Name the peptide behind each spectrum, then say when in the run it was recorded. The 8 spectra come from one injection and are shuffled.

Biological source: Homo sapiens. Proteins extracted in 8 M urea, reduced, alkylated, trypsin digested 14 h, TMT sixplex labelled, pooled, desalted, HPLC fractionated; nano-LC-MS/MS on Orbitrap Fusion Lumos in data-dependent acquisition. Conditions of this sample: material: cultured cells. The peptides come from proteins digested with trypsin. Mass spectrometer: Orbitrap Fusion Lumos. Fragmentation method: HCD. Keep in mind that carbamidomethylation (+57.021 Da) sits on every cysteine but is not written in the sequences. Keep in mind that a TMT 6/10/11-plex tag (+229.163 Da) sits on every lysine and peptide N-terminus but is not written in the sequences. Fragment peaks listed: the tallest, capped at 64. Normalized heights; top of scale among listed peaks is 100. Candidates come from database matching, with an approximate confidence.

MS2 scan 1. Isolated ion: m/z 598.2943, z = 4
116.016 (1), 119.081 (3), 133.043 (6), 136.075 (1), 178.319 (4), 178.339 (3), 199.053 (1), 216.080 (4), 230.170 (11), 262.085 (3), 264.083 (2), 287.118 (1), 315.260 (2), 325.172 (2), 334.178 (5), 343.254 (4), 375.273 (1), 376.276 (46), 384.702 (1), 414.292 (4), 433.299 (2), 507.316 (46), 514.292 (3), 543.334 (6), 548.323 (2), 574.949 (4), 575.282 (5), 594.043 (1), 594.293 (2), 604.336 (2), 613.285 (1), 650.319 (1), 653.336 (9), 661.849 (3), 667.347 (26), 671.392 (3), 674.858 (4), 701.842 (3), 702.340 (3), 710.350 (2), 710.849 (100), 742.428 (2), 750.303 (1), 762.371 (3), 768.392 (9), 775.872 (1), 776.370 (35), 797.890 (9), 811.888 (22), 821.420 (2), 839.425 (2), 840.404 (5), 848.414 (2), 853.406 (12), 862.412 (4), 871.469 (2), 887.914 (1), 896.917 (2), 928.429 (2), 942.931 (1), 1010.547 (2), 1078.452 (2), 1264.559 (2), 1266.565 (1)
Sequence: LAEQAERYDDMATCMK
Conf.: firm, 99%
Fragment ions:
- 376.28: y_1
- 507.32: y_2
- 667.35: y_3
- 334.18: y_3^2
- 768.39: y_4
- 384.70: y_4^2
- 839.43: y_5
- 343.25: b_1
- 414.29: b_2
- 543.33: b_3
- 671.39: b_4
- 742.43: b_5
- 871.47: b_6
- 514.29: b_7^2
- 653.34: b_9^2
- 710.85: b_10^2
- 776.37: b_11^2
- 811.89: b_12^2
- 862.41: b_13^2
- 650.32: y_3-NH3
- 821.42: y_5-H2O
- 1010.55: b_7-NH3
- 701.84: b_10-H2O^2
- 702.34: b_10-NH3^2
- 853.41: b_13-H2O^2
- 315.26: a_1
- 594.04: parent-NH3^4
- 262.09: int. TC
- 133.04: immonium C(cam)
- 136.08: immonium Y
- 230.17: cleaved tag
- 594.29: parent-NH3^4 13C
Recorded at 56.2 min

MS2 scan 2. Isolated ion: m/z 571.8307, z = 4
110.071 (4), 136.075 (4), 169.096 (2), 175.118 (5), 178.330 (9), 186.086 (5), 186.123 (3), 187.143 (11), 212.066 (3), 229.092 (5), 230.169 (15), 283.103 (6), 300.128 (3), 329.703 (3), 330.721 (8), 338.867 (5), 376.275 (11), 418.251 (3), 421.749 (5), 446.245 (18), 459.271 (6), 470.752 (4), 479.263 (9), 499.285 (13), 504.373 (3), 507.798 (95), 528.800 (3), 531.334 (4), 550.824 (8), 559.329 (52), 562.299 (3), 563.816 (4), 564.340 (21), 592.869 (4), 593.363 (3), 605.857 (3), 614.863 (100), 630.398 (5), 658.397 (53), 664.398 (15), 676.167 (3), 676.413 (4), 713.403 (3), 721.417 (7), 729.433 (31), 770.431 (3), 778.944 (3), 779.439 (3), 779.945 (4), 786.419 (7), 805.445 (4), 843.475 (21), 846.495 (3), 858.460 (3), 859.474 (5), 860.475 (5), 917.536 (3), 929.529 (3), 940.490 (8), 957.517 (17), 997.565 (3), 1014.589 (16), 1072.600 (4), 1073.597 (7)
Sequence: SELVANNVTLPAGEQRK
Conf.: firm, 99%
Fragment ions:
- 376.28: y_1
- 330.72: y_3^2
- 846.50: y_5
- 917.54: y_6
- 459.27: y_6^2
- 1014.59: y_7
- 507.80: y_7^2
- 338.87: y_7^3
- 564.34: y_8^2
- 614.86: y_9^2
- 664.40: y_10^2
- 721.42: y_11^2
- 446.25: b_2
- 559.33: b_3
- 658.40: b_4
- 729.43: b_5
- 843.48: b_6
- 957.52: b_7
- 997.57: y_7-NH3
- 499.29: y_7-NH3^2
- 605.86: y_9-H2O^2
- 805.45: y_13-NH3^2
- 940.49: b_7-NH3
- 418.25: a_2
- 531.33: a_3
- 630.40: a_4
- 929.53: a_7
- 169.10: int. PA
- 186.09: int. AN
- 229.09: int. NN
- 300.13: int. ANN
- 230.17: cleaved tag
Recorded at 47.0 min

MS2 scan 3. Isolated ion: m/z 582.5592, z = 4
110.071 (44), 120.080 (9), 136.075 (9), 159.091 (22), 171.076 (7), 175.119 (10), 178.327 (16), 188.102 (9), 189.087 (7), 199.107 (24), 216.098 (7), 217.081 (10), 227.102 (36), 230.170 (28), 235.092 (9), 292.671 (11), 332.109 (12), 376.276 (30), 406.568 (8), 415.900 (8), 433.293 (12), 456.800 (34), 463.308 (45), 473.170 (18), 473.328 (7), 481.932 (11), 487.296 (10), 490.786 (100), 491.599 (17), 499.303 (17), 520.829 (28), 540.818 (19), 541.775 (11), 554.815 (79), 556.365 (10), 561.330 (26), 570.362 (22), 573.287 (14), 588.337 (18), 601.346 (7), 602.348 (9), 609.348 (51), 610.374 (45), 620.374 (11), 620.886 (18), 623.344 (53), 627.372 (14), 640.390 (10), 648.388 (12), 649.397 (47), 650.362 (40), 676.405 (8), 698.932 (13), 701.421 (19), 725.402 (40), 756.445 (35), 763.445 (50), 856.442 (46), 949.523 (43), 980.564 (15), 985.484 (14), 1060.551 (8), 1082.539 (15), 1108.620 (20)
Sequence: KFMDQHPEMDFSK
Conf.: firm, 99%
Fragment ions:
- 376.28: y_1
- 463.31: y_2
- 610.37: y_3
- 725.40: y_4
- 856.44: y_5
- 985.48: y_6
- 1082.54: y_7
- 541.78: y_7^2
- 980.56: b_4
- 490.79: b_4^2
- 1108.62: b_5
- 554.82: b_5^2
- 623.34: b_6^2
- 415.90: b_6^3
- 573.29: b_10^3
- 199.11: int. PE-CO
- 227.10: int. PE
- 473.17: int. PEMD
- 110.07: immonium H
- 120.08: immonium F
- 230.17: cleaved tag
Recorded at 51.6 min

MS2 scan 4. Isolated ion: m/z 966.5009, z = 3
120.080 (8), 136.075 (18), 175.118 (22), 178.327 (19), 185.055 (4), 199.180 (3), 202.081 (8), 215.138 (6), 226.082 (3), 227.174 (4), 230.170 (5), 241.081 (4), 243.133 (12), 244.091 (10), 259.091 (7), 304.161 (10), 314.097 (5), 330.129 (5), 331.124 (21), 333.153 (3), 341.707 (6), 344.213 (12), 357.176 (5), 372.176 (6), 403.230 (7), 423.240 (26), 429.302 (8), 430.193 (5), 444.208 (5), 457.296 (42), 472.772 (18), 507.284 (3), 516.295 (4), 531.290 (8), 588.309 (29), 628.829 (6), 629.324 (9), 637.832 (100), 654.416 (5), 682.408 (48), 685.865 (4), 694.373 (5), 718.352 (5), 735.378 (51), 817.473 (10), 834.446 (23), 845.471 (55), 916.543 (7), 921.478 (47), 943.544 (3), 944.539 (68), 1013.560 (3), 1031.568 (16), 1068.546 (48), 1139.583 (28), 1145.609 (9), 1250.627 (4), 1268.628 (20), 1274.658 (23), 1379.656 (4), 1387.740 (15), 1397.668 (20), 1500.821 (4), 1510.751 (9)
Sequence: NLPQYVSNELLEEAFSVFGQVER
Conf.: firm, 99%
Fragment ions:
- 175.12: y_1
- 304.16: y_2
- 403.23: y_3
- 531.29: y_4
- 588.31: y_5
- 735.38: y_6
- 834.45: y_7
- 921.48: y_8
- 1068.55: y_9
- 1139.58: y_10
- 1268.63: y_11
- 1397.67: y_12
- 1510.75: y_13
- 344.21: b_1
- 457.30: b_2
- 682.41: b_4
- 845.47: b_5
- 944.54: b_6
- 1031.57: b_7
- 1145.61: b_8
- 1274.66: b_9
- 1387.74: b_10
- 1500.82: b_11
- 718.35: y_6-NH3
- 1379.66: y_12-H2O
- 1013.56: b_7-H2O
- 429.30: a_2
- 654.42: a_4
- 817.47: a_5
- 916.54: a_6
- 199.18: int. LL-CO
- 202.08: int. SN
- 215.14: int. EL-CO
- 226.08: int. NE-H2O
- 227.17: int. LL
- 241.08: int. EE-H2O
- 243.13: int. EL
- 244.09: int. NE
- 259.09: int. EE
- 330.13: int. EEA
- 331.12: int. SNE
- 333.15: int. FGQ
- 357.18: int. NEL
- 372.18: int. LEE
- 430.19: int. VSNE
- 444.21: int. SNEL
- 120.08: immonium F
- 136.08: immonium Y
- 230.17: cleaved tag
Recorded at 109.2 min

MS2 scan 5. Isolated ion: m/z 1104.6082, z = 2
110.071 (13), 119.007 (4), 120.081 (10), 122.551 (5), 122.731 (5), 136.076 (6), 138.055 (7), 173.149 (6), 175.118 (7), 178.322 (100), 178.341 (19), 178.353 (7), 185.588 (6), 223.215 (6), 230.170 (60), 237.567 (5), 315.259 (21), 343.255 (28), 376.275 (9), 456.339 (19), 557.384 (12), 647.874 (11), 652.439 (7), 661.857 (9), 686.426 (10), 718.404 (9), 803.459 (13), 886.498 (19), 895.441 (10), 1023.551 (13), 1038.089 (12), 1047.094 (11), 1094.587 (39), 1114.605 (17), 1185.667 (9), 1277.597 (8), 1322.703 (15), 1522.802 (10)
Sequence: ILTEAEIDAHLVALAERD
Conf.: firm, 99%
Fragment ions:
- 1023.55: y_9
- 1094.59: y_10
- 1522.80: y_14
- 343.26: b_1
- 456.34: b_2
- 557.38: b_3
- 686.43: b_4
- 886.50: b_6
- 1114.61: b_8
- 1185.67: b_9
- 1322.70: b_10
- 661.86: b_10^2
- 718.40: b_11^2
- 803.46: b_13^2
- 1038.09: b_17^2
- 315.26: a_1
- 110.07: immonium H
- 230.17: cleaved tag
Recorded at 87.4 min

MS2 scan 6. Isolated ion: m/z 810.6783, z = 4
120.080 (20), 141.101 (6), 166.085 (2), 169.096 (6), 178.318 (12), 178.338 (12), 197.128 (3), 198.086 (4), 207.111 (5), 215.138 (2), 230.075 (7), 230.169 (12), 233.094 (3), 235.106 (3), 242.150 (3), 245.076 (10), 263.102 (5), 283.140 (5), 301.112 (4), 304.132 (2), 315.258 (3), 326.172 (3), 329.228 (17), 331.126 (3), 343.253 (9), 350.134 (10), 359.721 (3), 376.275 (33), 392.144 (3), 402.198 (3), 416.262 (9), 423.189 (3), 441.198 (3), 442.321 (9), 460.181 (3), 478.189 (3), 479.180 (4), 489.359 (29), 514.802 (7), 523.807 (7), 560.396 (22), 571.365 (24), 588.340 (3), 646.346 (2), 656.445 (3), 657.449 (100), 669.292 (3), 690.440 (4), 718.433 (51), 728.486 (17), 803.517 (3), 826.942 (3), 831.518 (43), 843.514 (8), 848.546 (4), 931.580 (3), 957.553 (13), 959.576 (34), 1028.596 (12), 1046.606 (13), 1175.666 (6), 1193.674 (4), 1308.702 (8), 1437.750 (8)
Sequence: IVEFLQSFDEITAMTGDGVNDAPALK
Conf.: firm, 99%
Fragment ions:
- 376.28: y_1
- 489.36: y_2
- 560.40: y_3
- 657.45: y_4
- 329.23: y_4^2
- 728.49: y_5
- 843.51: y_6
- 957.55: y_7
- 343.25: b_1
- 442.32: b_2
- 571.37: b_3
- 718.43: b_4
- 831.52: b_5
- 959.58: b_6
- 1046.61: b_7
- 1193.67: b_8
- 1308.70: b_9
- 1437.75: b_10
- 1028.60: b_7-H2O
- 1175.67: b_8-H2O
- 315.26: a_1
- 690.44: a_4
- 803.52: a_5
- 931.58: a_6
- 141.10: int. AP-CO
- 169.10: int. AP
- 197.13: int. IT-H2O
- 207.11: int. SF-CO
- 215.14: int. IT
- 230.08: int. ND
- 233.09: int. MT
- 235.11: int. SF
- 242.15: int. LQ
- 245.08: int. DE
- 263.10: int. FD
- 301.11: int. NDA
- 304.13: int. TAM
- 331.13: int. TGDG
- 350.13: int. SFD
- 392.14: int. FDE
- 478.19: int. QSFD
- 479.18: int. SFDE
- 120.08: immonium F
- 230.17: cleaved tag
Recorded at 108.2 min

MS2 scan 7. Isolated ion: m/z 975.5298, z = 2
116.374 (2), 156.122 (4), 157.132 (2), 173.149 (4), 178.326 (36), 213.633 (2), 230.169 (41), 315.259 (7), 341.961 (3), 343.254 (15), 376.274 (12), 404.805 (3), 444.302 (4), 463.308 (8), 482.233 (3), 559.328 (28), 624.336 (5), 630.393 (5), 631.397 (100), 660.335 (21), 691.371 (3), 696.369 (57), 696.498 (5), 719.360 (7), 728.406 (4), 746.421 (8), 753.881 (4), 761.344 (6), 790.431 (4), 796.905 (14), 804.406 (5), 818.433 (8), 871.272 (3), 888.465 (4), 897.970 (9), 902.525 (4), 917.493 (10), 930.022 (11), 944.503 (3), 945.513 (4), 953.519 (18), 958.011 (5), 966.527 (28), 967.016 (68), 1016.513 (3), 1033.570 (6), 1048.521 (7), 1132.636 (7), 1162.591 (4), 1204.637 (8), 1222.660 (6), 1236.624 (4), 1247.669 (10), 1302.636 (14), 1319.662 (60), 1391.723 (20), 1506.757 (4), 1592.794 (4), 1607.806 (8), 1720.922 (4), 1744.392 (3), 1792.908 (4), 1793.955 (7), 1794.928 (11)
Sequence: LTDCVVMRDPASK
Conf.: firm, 99%
Fragment ions:
- 376.27: y_1
- 463.31: y_2
- 631.40: y_4
- 746.42: y_5
- 902.53: y_6
- 1033.57: y_7
- 1132.64: y_8
- 1391.72: y_10
- 696.37: y_10^2
- 1506.76: y_11
- 753.88: y_11^2
- 1607.81: y_12
- 804.41: y_12^2
- 343.25: b_1
- 444.30: b_2
- 559.33: b_3
- 719.36: b_4
- 818.43: b_5
- 917.49: b_6
- 1204.64: b_8
- 1319.66: b_9
- 660.34: b_9^2
- 728.41: y_5-H2O
- 1302.64: b_9-NH3
- 315.26: a_1
- 790.43: a_5
- 966.53: parent-H2O^2
- 967.02: parent-NH3^2
- 230.17: cleaved tag
Recorded at 49.2 min

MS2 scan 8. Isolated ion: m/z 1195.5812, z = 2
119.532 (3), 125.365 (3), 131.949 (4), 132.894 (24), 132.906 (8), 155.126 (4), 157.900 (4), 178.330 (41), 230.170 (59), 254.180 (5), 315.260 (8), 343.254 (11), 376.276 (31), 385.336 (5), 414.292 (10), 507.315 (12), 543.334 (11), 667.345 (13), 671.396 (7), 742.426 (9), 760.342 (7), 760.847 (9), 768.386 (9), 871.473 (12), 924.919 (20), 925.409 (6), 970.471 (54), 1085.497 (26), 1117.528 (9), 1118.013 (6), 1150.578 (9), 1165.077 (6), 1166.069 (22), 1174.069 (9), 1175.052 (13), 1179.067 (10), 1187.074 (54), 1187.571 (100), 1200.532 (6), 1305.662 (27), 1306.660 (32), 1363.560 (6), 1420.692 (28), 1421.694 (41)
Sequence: LAEQAERYDDMATCMK
Conf.: firm, 99%
Fragment ions:
- 376.28: y_1
- 507.32: y_2
- 667.35: y_3
- 768.39: y_4
- 970.47: y_6
- 1085.50: y_7
- 1200.53: y_8
- 760.34: y_10^2
- 343.25: b_1
- 414.29: b_2
- 543.33: b_3
- 671.40: b_4
- 742.43: b_5
- 871.47: b_6
- 1305.66: b_9
- 1420.69: b_10
- 315.26: a_1
- 1187.07: parent-NH3^2
- 230.17: cleaved tag
- 760.85: y_10^2 13C
- 1187.57: parent-NH3^2 13C
- 1306.66: b_9 13C
- 1421.69: b_10 13C
Recorded at 56.1 min